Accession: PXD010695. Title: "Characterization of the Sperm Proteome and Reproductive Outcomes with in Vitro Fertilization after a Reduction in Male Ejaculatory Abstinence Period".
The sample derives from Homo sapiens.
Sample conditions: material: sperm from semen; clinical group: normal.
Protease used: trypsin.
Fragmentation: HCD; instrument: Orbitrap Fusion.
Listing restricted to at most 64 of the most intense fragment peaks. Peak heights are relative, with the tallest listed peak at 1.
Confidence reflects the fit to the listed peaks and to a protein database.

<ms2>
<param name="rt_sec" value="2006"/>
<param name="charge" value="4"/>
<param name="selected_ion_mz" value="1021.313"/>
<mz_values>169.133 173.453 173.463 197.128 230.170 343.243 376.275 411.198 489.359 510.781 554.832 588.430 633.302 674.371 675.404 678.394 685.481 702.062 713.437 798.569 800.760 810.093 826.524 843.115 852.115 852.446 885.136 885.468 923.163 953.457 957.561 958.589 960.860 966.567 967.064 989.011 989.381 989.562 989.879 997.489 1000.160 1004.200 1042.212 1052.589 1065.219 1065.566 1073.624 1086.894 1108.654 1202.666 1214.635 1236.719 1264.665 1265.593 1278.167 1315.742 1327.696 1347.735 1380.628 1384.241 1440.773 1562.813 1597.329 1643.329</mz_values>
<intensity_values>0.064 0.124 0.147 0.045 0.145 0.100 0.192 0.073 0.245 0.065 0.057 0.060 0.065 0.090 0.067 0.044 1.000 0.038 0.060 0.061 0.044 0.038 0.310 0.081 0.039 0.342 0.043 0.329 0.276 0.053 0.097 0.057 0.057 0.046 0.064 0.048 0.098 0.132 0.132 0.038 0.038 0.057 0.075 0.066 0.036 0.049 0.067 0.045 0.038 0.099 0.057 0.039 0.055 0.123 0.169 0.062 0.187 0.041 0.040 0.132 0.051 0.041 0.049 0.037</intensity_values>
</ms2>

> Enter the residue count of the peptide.
27 residues in total.

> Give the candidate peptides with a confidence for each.
(+229.16)-K(+229.16)TC(+57.02)GDVLDNLK(+229.16)GDC(+57.02)YQVLIEDC(+57.02)IPVLK(+229.16)
How sure: very strong

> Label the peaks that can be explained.
376.275 [y1], 489.359 [y2], 588.430 [y3], 685.481 [y4], 343.243 [y4(2+)], 798.569 [y5], 958.589 [y6], 1073.624 [y7], 1202.666 [y8], 1315.742 [y9], 510.781 [b5(2+)], 1347.735 [b8], 674.371 [b8(2+)], 966.567 [b11(2+)], 1052.589 [b13(2+)], 702.062 [b13(3+)], 1278.167 [b16(2+)], 852.446 [b16(3+)], 1327.696 [b17(2+)], 885.468 [b17(3+)], 1384.241 [b18(2+)], 923.163 [b18(3+)], 1440.773 [b19(2+)], 960.860 [b19(3+)], 1562.813 [b21(2+)], 1042.212 [b21(3+)], 957.561 [b11-H2O(2+)], 169.133 [int. PV-CO], 197.128 [int. PV], 230.170 [whole tag], 967.064 [b11(2+) M+1]

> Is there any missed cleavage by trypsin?
Cleavage did not occur after K1 and K11; the total is 2.

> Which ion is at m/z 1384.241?
The peak at m/z 1384.241 is assigned to b18(2+), which represents the first 18 residues (KTCGDVLDNLKGDCYQVL), charge 2+.

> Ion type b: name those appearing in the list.
b5, b8, b11, b13, b16, b17, b18, b19 and b21.